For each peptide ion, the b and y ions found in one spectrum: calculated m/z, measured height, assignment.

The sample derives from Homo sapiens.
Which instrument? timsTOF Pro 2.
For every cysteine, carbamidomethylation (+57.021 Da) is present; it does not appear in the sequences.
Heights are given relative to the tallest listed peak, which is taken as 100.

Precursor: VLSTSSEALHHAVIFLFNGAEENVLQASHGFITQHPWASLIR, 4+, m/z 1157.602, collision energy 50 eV
421.748 62 y7++
559.356 55 y5+
581.796 58 b11++
617.315 88 b12++
666.849 87 b13++
704.346 57 b7+
723.391 89 b14++
745.436 46 y6+
763.417 96 y13++
775.383 32 b8+
796.925 80 b15++
842.488 55 y7+
853.467 50 b16++
888.467 89 b9+
927.001 73 b17++
975.011 55 y17++
979.547 49 y8+
984.023 58 b18++
1012.534 100 b19++
1025.526 30 b10+
1031.553 55 y18++
1048.052 51 b20++
1107.606 59 y9+
1138.108 72 y20++
1162.585 19 b11+
1177.095 30 b22++
1202.630 30 y21++
1234.116 44 b23++
1331.180 65 y24++
1388.202 55 y25++
1445.775 67 b14+
1461.736 83 y26++
1591.812 48 y28++
1648.354 43 y29++

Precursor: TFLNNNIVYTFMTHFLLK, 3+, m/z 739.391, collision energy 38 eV
249.123 69 b2+
260.197 46 y2+
362.207 32 b3+
373.281 47 y3+
476.250 49 b4+
520.349 12 y4+
569.310 100 y9++
590.293 59 b5+
650.842 64 y10++
657.408 47 y5+
704.336 21 b6+
758.456 33 y6+
817.420 30 b7+
889.496 37 y7+
927.982 37 y15++
1036.565 24 y8+
1079.552 23 b9+
1137.613 41 y9+
1300.676 45 y10+
1399.744 19 y11+

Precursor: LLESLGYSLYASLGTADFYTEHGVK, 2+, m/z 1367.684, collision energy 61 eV
440.262 45 y4+
556.334 76 b5+
569.304 63 y5+
613.356 32 b6+
670.352 62 y6+
776.419 79 b7+
833.415 95 y7+
863.451 42 b8+
976.535 41 b9+
980.484 100 y8+
1095.510 51 y9+
1139.598 56 b10+
1166.548 50 y10+
1210.635 37 b11+
1267.595 49 y11+
1297.667 31 b12+
1324.617 41 y12+
1524.733 79 y14+
1595.770 32 y15+

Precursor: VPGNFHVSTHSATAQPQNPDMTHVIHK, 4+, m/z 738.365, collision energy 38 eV
284.172 30 y2+
397.256 40 y3+
433.239 90 y7++
470.238 100 b9++
496.324 84 y4+
538.767 42 b10++
539.279 55 y9++
582.283 47 b11++
596.301 61 y10++
617.802 56 b12++
633.383 47 y5+
652.320 47 b6+
660.330 73 y11++
668.326 51 b13++
703.844 81 b14++
708.856 37 y12++
734.431 22 y6+
751.389 20 b7+
767.873 98 b15++
838.421 23 b8+
858.928 24 y15++
865.471 47 y7+
880.429 22 b17++
937.451 64 b18++
937.963 57 y17++
939.468 27 b9+
980.498 45 y8+
1077.551 34 y9+
1191.594 18 y10+
1228.064 43 b23++
1319.652 5 y11+
1416.705 54 y12+
1534.740 31 b15+

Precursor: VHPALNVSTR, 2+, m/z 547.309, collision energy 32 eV
237.135 44 b2+
363.199 4 y3+
462.267 41 y4+
576.310 37 y5+
689.394 27 y6+
760.431 24 y7+
857.484 100 y8+

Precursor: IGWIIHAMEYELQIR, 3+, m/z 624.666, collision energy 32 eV
529.346 50 y4+
645.319 100 y10++
658.388 90 y5+
879.953 49 y14++
1051.539 55 b9+
1081.535 32 y8+
1152.572 51 y9+
1402.715 45 y11+

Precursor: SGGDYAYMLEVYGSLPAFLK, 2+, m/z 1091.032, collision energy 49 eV
317.109 99 b4+
407.265 87 y3+
478.302 70 y4+
480.173 60 b5+
551.210 64 b6+
575.355 81 y5+
688.439 53 y6+
714.273 100 b7+
775.471 48 y7+
832.493 47 y8+
845.313 48 b8+
958.398 58 b9+
995.556 63 y9+
1087.440 63 b10+
1094.625 55 y10+
1186.509 45 b11+
1223.667 35 y11+
1336.751 16 y12+
1349.572 39 b12+
1467.792 8 y13+

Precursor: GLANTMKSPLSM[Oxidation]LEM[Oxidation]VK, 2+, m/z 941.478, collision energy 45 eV
356.193 88 b4+
457.241 100 b5+
588.281 85 b6+
635.343 39 y5+
803.408 25 b8+
869.411 76 y7+
1100.577 47 b11+
1166.580 14 y10+
1294.675 12 y11+
1425.715 34 y12+
1526.763 33 y13+

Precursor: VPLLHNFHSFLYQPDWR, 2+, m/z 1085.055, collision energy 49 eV
310.213 47 b3+
361.198 89 y2+
560.355 100 b5+
674.398 25 b6+
701.337 50 y5+
864.400 11 y6+
958.526 89 b8+
1045.558 49 b9+
1124.552 43 y8+
1211.584 53 y9+
1348.643 64 y10+

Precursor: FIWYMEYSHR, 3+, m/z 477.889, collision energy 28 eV
399.210 66 y3+
562.273 75 y4+
586.253 67 y8++
610.302 44 b4+
691.316 70 y5+
822.356 100 y6+
985.420 35 y7+
1171.499 14 y8+